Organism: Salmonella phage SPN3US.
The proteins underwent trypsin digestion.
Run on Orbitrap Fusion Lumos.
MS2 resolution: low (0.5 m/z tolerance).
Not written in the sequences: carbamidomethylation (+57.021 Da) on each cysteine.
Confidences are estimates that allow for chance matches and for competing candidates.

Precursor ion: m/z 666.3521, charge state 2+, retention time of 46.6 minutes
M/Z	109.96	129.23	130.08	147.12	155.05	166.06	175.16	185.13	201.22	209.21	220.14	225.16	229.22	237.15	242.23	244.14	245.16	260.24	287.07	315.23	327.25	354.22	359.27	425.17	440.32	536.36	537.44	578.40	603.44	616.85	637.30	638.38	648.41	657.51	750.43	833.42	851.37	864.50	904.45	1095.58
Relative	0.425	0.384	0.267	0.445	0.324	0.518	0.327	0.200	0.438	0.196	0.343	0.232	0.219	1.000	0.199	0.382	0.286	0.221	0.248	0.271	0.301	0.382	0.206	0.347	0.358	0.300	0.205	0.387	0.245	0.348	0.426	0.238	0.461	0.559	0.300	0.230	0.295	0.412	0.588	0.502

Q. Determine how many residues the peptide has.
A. The peptide is 12 residues long.

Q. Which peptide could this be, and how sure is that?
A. VHSTYGNVDVLK (almost certain)

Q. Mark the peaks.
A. 237.15 [b2] | 657.51 [p-H2O(2+)] | 1095.58 [y10] | 147.12 [y1] | 109.96 [H immonium] | 129.23 [y1-H2O] | 616.85 [y11(2+)] | 425.17 [b4] | 260.24 [y2] | 359.27 [y3] | 242.23 [y2-H2O] | 209.21 [a2]

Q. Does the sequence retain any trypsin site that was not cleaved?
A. No missed sites.

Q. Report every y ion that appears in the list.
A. y1, y2, y3, y10 and y11.

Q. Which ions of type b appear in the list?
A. b2 and b4.

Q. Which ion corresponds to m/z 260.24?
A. What appears at m/z 260.24 is y2, namely the last 2 residues (LK), charge 1+.